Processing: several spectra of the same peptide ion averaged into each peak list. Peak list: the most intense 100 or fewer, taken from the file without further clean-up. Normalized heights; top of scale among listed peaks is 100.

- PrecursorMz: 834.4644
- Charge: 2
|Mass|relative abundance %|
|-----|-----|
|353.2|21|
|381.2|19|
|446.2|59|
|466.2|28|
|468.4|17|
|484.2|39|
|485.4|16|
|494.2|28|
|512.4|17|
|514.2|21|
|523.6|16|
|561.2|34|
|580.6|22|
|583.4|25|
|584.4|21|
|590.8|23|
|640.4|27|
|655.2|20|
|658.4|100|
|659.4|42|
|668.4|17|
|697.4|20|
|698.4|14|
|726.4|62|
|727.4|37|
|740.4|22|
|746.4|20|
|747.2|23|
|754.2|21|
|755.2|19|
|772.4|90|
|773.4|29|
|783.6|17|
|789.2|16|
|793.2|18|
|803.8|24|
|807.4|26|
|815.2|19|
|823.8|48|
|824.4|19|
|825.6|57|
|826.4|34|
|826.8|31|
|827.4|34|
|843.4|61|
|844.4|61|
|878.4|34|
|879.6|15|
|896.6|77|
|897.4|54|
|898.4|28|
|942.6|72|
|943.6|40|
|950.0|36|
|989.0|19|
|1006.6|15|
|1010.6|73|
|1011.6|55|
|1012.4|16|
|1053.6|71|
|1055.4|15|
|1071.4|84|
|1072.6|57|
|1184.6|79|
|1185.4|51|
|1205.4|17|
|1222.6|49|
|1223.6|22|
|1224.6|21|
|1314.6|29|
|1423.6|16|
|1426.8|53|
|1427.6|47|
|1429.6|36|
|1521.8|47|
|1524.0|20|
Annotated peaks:
446.2 y4+
561.2 y5+ +D
658.4 y6+ +P
772.4 y7+ +N
843.4 y8+ +A
942.6 y9+ +V
1071.4 y10+ +E
1184.6 y11+ +I
1426.8 y13+ +LE
484.2 b4+
726.4 b6+ +IE
896.6 b8+ +VA
1010.6 b9+ +N
1222.6 b11+ +PD
1521.8 b14+ +AEV
640.4 y6-H2O+
466.2 b4-H2O+
807.4 b7-H2O+
825.6 parent-H2O++
485.4 b4+ iso1
659.4 y6+ iso1
727.4 b6+ iso1
773.4 y7+ iso1
897.4 b8+ iso1
943.6 y9+ iso1
1011.6 b9+ iso1
1072.6 y10+ iso1
1185.4 y11+ iso1
1223.6 b11+ iso1
Best candidate: IKLEIEVANPDAEVK (99%)
Modifications: none
Intensity explained: 57%
Residues the ladder does not order: I1-K2, L3-E4, A12-V14

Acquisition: Source species: Danio rerio. MS2 fragmentation method: CID. Fragment m/z values are accurate only to about 0.5.